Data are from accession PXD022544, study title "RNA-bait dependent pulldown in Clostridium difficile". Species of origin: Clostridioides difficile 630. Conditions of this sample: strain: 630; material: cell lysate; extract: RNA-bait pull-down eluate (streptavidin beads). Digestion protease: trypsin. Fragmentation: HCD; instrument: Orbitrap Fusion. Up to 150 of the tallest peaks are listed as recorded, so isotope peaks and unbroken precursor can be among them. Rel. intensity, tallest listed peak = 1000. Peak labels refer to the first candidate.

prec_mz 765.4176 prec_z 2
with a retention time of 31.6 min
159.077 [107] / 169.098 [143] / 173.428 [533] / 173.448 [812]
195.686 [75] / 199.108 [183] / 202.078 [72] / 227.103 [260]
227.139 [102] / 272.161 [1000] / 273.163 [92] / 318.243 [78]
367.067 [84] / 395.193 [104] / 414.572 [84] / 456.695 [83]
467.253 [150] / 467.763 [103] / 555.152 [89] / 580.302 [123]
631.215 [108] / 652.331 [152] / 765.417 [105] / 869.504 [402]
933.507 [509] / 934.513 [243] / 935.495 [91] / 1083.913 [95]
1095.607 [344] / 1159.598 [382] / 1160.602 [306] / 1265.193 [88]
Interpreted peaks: 272.16 = b3 | 933.51 = y9 | 869.50 = y9-CH4SO | 1159.60 = y11 | 1095.61 = y11-CH4SO | 1160.60 = y11 13C | 934.51 = y9 13C | 652.33 = y6 | 467.25 = y9++ | 580.30 = y11++ | 159.08 = b2 | 765.42 = p++ | 395.19 = int(PEPA) | 273.16 = b3 13C
Best candidate: TGIVPEPALSALM[+15.9949]SK - fairly high
Modified residues: oxidation on M13 | Chemical formula: C67H116N16O22S | Monoisotopic mass: 1528.8171 Da | Share of listed intensity explained: 57% | From protein: ABC-type transport system,nitrate/sulfonate/taurine extracellular solute-binding protein (CD630_09990, Q18AJ9) | Protein positions: 187-201 | Species: Clostridioides difficile